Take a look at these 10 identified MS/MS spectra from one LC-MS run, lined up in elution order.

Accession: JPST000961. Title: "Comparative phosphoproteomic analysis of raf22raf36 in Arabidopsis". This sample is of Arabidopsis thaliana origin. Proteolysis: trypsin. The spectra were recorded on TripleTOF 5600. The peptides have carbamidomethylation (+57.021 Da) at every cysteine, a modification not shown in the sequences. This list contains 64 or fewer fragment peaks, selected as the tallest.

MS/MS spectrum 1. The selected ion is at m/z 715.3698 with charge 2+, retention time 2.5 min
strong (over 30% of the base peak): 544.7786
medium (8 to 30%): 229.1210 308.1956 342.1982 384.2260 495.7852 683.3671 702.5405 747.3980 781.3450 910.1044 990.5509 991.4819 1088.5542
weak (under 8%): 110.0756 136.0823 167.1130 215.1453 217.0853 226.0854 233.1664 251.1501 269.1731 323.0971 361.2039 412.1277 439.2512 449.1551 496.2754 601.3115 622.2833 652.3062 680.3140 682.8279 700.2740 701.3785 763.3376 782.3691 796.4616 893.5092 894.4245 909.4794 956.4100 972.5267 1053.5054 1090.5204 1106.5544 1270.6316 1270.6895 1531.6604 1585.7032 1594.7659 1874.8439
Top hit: DLLPPLPTTAS[Phospho]PK
Est. probability: 95%
Alternatives: none in contention
Explained peaks: 781.3450 (y7); 894.4245 (y8); 991.4819 (y9); 1088.5542 (y10); 544.7786 (y10++); 601.3115 (y11++); 229.1210 (b2); 342.1982 (b3); 439.2512 (b4); 384.2260 (y4-H3PO4); 683.3671 (y7-H3PO4); 763.3376 (y7-H2O); 796.4616 (y8-H3PO4); 893.5092 (y9-H3PO4); 990.5509 (y10-H3PO4); 495.7852 (y10-H3PO4++); 308.1956 (LPP internal)

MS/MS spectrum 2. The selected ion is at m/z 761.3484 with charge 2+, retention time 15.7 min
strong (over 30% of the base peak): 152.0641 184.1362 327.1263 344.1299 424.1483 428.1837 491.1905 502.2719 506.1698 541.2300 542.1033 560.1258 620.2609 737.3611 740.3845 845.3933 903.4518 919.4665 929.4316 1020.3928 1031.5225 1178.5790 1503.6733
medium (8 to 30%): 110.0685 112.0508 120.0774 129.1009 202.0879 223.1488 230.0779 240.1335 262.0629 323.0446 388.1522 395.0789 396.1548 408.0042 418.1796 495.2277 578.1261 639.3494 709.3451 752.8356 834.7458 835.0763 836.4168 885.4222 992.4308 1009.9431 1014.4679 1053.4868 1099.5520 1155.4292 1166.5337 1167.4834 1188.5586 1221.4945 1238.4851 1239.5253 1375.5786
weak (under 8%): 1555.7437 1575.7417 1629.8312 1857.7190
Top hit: NDNFQYTHFAHK
Est. probability: 99%
Alternatives: none in contention
Explained peaks: 502.2719 (y4); 740.3845 (y6); 903.4518 (y7); 1031.5225 (y8); 1178.5790 (y9); 230.0779 (b2); 491.1905 (b4); 1167.4834 (b9); 1375.5786 (b11); 129.1009 (y1-H2O); 1014.4679 (y8-NH3); 1221.4945 (b10-NH3); 752.8356 (p-NH3++)

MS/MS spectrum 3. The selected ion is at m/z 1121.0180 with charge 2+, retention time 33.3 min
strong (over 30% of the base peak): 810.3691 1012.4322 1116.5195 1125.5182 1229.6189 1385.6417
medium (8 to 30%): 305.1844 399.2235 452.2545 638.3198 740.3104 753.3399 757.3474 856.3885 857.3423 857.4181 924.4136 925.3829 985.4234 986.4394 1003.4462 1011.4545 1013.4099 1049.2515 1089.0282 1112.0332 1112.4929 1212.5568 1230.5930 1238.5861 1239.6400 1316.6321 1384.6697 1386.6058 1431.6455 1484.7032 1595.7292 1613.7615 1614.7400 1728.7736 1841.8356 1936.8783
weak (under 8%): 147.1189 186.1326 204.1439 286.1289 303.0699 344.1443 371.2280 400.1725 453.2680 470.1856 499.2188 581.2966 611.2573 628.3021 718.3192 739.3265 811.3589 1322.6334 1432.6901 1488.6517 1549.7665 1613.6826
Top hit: DLGINDEVM[Oxidation]LLSDGNGEFTGK selected as M+1
Est. probability: 90%
Alternatives: none in contention
Explained peaks: 305.1844 (y3); 452.2545 (y4); 581.2966 (y5); 638.3198 (y6); 924.4136 (y9); 1011.4545 (y10); 1384.6697 (y13); 1841.8356 (y17); 399.2235 (b4); 628.3021 (b6); 757.3474 (b7); 1003.4462 (b9); 1116.5195 (b10); 1229.6189 (b11); 1316.6321 (b12); 1431.6455 (b13); 1595.7292 (y15-NH3); 1936.8783 (y18-H2O); 611.2573 (b6-NH3); 739.3265 (b7-H2O); 740.3104 (b7-NH3); 985.4234 (b9-H2O); 986.4394 (b9-NH3); 1112.0332 (p-NH3++)

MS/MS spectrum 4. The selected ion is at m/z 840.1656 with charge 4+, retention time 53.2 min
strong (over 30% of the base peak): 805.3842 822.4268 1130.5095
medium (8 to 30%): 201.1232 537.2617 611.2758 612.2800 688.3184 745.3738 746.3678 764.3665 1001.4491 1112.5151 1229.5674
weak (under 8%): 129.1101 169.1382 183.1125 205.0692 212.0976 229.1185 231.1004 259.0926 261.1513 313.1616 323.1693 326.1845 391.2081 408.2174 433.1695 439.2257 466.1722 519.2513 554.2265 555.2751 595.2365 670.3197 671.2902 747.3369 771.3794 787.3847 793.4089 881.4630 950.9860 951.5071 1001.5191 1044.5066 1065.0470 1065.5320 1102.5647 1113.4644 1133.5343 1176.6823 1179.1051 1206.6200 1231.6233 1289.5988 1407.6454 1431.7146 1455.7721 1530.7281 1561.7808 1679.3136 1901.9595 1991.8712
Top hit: DLPVQNLSELIQSHQSPNQVEETSFEFNK
Est. probability: 90%
Alternatives: none in contention
Explained peaks: 261.1513 (y2); 408.2174 (y3); 537.2617 (y4); 771.3794 (y6); 1001.4491 (y8); 1130.5095 (y9); 1229.5674 (y10); 1289.5988 (y22++); 229.1185 (b2); 1065.0470 (b19++); 1179.1051 (b21++); 519.2513 (y4-H2O); 1113.4644 (y9-NH3); 670.3197 (y11-H2O++); 201.1232 (a2); 1679.3136 (p++)

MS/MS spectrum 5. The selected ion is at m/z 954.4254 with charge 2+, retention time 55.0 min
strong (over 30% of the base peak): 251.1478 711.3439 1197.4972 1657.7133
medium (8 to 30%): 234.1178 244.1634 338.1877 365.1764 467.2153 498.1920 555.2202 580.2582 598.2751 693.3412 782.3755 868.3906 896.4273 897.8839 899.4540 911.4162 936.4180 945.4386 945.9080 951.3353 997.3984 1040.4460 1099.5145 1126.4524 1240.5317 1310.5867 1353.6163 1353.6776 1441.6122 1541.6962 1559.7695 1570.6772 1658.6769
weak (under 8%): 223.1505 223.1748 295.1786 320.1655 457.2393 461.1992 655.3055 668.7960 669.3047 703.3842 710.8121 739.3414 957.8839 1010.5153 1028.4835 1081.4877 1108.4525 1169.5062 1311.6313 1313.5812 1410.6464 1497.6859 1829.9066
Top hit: LHSEMIAEEEAIGSS[Phospho]PK
Est. probability: 90%
Alternatives: LHSEMIAEEEAIGS[Phospho]SPK (5%)
The site of the modification is ambiguous.
Explained peaks, assuming the first: 244.1634 (y2); 498.1920 (y4); 555.2202 (y5); 739.3414 (y7); 868.3906 (y8); 997.3984 (y9); 1126.4524 (y10); 1197.4972 (y11); 1310.5867 (y12); 1441.6122 (y13); 1570.6772 (y14); 1657.7133 (y15); 897.8839 (y16++); 251.1478 (b2); 338.1877 (b3); 467.2153 (b4); 598.2751 (b5); 711.3439 (b6); 782.3755 (b7); 911.4162 (b8); 1040.4460 (b9); 1169.5062 (b10); 1240.5317 (b11); 1353.6163 (b12); 1410.6464 (b13); 1497.6859 (b14); 457.2393 (y5-H3PO4); 899.4540 (y9-H3PO4); 1028.4835 (y10-H3PO4); 1108.4525 (y10-H2O); 1099.5145 (y11-H3PO4); 320.1655 (b3-H2O); 580.2582 (b5-H2O); 693.3412 (b6-H2O); 223.1505 (a2); 945.4386 (p-H2O++); 945.9080 (p-NH3++)

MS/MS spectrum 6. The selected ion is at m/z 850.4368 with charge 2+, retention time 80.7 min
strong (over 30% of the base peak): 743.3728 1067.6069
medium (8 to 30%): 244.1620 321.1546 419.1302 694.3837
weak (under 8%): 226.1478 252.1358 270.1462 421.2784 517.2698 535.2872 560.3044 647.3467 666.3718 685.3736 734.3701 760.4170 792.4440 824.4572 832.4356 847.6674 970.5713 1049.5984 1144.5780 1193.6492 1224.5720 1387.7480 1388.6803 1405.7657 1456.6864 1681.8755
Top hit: LTPPGS[Phospho]PPILSASGTPK
Est. probability: 99%
Alternatives: none in contention
Explained peaks: 244.1620 (y2); 560.3044 (y6); 647.3467 (y7); 760.4170 (y8); 970.5713 (y10); 1067.6069 (y11); 1388.6803 (y14); 743.3728 (y15++); 1456.6864 (b15); 1049.5984 (y11-H2O); 1193.6492 (y13-H3PO4); 1387.7480 (y15-H3PO4); 694.3837 (y15-H3PO4++); 734.3701 (y15-H2O++); 535.2872 (b6-H3PO4); 252.1358 (PPG internal); 419.1302 (PPGS[Phospho] internal); 421.2784 (PPIL internal)

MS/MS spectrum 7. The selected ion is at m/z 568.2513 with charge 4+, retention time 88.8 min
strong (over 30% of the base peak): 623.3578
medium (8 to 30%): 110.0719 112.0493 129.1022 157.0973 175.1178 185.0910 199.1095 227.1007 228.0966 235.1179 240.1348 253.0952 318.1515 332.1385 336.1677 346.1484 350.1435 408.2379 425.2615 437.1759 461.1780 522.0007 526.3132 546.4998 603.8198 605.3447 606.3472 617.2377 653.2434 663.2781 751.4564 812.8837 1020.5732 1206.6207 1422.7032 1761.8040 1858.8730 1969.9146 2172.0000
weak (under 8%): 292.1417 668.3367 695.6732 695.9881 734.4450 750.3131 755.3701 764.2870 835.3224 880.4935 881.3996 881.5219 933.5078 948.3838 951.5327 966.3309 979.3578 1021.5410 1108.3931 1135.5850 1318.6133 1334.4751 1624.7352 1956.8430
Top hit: SPEPHDSSEADS[Phospho]AEKPTHIR
Est. probability: 99%
Alternatives: none in contention
Explained peaks: 175.1178 (y1); 425.2615 (y3); 526.3132 (y4); 623.3578 (y5); 751.4564 (y6); 880.4935 (y7); 951.5327 (y8); 1956.8430 (y17); 185.0910 (b2); 663.2781 (b6); 332.1385 (b6++); 750.3131 (b7); 408.2379 (y3-NH3); 605.3447 (y5-H2O); 606.3472 (y5-NH3); 933.5078 (y8-H2O); 1020.5732 (y9-H3PO4); 1135.5850 (y10-H3PO4); 1206.6207 (y11-H3PO4); 603.8198 (y11-H3PO4++); 668.3367 (y12-H3PO4++); 1422.7032 (y13-H3PO4); 755.3701 (y14-H3PO4++); 1624.7352 (y15-H3PO4); 812.8837 (y15-H3PO4++); 1761.8040 (y16-H3PO4); 881.3996 (y16-H3PO4++); 1858.8730 (y17-H3PO4); 948.3838 (b9-H2O); 157.0973 (a2); 227.1007 (PE internal); 235.1179 (PH internal); 336.1677 (PTH internal); 350.1435 (PHD internal); 437.1759 (PHDS internal); 110.0719 (Imm-H)

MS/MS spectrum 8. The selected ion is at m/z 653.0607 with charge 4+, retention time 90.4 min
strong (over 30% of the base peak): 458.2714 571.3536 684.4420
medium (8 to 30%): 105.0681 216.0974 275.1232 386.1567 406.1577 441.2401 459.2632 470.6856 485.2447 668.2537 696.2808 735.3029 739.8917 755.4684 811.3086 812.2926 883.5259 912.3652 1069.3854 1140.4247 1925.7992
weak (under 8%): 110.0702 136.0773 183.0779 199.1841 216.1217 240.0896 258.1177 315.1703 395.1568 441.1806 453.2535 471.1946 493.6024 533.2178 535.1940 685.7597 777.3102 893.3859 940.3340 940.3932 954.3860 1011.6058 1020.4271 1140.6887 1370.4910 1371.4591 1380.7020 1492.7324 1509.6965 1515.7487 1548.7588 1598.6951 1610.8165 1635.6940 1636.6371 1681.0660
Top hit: HHEEYDEEATEVEQQALLPSVR
Est. probability: 99%
Alternatives: none in contention
Explained peaks: 458.2714 (y4); 571.3536 (y5); 684.4420 (y6); 755.4684 (y7); 883.5259 (y8); 1011.6058 (y9); 275.1232 (b2); 533.2178 (b4); 696.2808 (b5); 811.3086 (b6); 406.1577 (b6++); 940.3340 (b7); 1069.3854 (b8); 535.1940 (b8++); 1140.4247 (b9); 1370.4910 (b11); 685.7597 (b11++); 735.3029 (b12++); 1925.7992 (b16); 441.2401 (y4-NH3); 386.1567 (b3-H2O); 954.3860 (b16-H2O++); 110.0702 (Imm-H); 136.0773 (Imm-Y)

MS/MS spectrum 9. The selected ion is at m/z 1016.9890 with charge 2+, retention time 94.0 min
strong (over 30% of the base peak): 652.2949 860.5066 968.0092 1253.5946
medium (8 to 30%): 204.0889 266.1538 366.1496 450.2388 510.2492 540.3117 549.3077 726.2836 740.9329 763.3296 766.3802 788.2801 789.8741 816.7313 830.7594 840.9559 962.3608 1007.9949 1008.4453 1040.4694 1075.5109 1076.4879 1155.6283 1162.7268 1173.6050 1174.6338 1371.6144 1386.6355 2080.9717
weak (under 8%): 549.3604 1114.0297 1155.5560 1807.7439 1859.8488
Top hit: [Gln->pyro-Glu]-QEPVNTKPES[Phospho]PTLVFQR
Est. probability: 90%
Alternatives: none in contention
Explained peaks: 450.2388 (y3); 549.3077 (y4); 860.5066 (y7); 1253.5946 (y10); 652.2949 (b6); 1155.6283 (y10-H3PO4); 789.8741 (y13-H2O++); 1075.5109 (b10-H3PO4); 968.0092 (p-H3PO4++); 1007.9949 (p-H2O++); 540.3117 (PVNTK internal)

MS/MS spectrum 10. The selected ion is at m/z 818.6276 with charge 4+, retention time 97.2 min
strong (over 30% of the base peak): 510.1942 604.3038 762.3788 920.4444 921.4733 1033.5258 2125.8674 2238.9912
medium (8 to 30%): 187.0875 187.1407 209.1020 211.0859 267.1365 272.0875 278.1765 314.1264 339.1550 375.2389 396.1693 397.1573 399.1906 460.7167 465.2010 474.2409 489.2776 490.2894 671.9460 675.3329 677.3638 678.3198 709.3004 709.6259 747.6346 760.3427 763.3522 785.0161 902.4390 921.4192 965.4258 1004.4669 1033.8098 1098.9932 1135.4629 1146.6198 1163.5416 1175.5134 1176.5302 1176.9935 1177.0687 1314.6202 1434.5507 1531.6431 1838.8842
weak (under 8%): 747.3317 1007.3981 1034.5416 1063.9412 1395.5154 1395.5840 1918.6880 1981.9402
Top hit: AHDADLHCVDWNPHDDNLILTGSADNTVR
Est. probability: 90%
Alternatives: none in contention
Explained peaks: 375.2389 (y3); 489.2776 (y4); 604.3038 (y5); 675.3329 (y6); 762.3788 (y7); 920.4444 (y9); 460.7167 (y9++); 1033.5258 (y10); 1146.6198 (y11); 921.4192 (y24+++); 209.1020 (b2); 510.1942 (b5); 760.3427 (b7); 1531.6431 (b13); 2125.8674 (b18); 709.3004 (b18+++); 2238.9912 (b19); 1176.5302 (b20++); 902.4390 (y9-H2O)